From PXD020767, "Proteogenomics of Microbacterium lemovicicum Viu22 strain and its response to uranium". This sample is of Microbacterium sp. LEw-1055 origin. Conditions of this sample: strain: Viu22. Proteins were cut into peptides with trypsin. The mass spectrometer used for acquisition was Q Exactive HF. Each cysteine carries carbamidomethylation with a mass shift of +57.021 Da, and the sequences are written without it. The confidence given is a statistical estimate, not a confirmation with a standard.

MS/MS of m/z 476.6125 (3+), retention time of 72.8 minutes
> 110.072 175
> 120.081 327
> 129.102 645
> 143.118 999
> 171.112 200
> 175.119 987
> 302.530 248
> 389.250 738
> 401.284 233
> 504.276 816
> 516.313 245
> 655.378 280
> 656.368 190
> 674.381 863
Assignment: KALDIGGVGLDTLR
Reliability: 90%
Modified residues: none | Formula: C62H110N18O20 | Calculated monoisotopic mass: 1426.8144 Da | Intensity explained: 73% | Backbone bonds with an ion: 5 of 13 | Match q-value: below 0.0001 | Order not shown by the fragments: K1-G7, G9-L10, T12-L13
Explained peaks: y1 175.12; y3 389.25; y4 504.28; y6 674.38; b7 655.38; y6-H2O 656.37; internal IG-CO 143.12; internal IG 171.11